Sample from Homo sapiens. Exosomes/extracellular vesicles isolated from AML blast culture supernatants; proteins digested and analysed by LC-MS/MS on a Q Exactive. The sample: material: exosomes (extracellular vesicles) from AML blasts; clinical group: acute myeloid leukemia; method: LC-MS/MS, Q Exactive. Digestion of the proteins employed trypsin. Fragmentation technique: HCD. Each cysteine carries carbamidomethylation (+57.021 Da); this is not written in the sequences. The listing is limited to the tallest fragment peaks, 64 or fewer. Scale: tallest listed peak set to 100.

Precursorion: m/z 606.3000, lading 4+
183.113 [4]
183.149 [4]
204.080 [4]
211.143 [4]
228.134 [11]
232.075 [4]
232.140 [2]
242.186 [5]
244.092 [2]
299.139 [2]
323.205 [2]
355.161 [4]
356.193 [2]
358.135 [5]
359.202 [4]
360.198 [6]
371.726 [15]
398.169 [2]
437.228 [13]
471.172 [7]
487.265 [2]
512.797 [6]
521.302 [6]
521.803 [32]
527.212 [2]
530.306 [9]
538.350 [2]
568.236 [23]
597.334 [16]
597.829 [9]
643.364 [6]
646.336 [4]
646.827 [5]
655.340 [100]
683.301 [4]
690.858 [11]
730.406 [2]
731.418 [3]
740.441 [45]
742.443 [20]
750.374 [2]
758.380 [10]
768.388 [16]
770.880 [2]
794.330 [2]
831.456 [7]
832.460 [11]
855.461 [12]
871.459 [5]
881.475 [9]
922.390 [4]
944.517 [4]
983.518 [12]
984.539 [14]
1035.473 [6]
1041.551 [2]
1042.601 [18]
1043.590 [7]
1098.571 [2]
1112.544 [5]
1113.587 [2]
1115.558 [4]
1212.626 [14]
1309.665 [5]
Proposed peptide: IKYYAELCAPPGNSDPEQLKK isolated at M+1 0.90
Modified residues: only the fixed ones
Formula: C108H169N27O34S
Calculated monoisotopic mass: 2420.2046 Da
Intensity explained: 47%
Measured neutral mass: 2421.171 Da (M+1 peak)
Order not shown by the fragments: I1-K2, Y3-E6, G12-N13, S14-D15, E17-K21
Explained peaks: 323.205 is y5^2, 742.443 is y6 +P, 371.726 is y6^2, 944.517 is y8 +SD, 1115.558 is y10 +GN, 1212.626 is y11 +P, 1309.665 is y12 +P, 655.340 is y12^2, 437.228 is y12^3, 690.858 is y13^2 +A, 770.880 is y14^2 +C, 242.186 is b2 +IK, 768.388 is b6, 881.475 is b7 +L, 1112.544 is b9 +CA, 646.336 is y12-H2O^2, 646.827 is y12-NH3^2, 750.374 is b6-H2O, 204.080 is internal CA-CO, 232.075 is internal CA, 355.161 is internal PEQ, 398.169 is internal YYA, 527.212 is internal YYAE, 568.236 is internal PPGNSD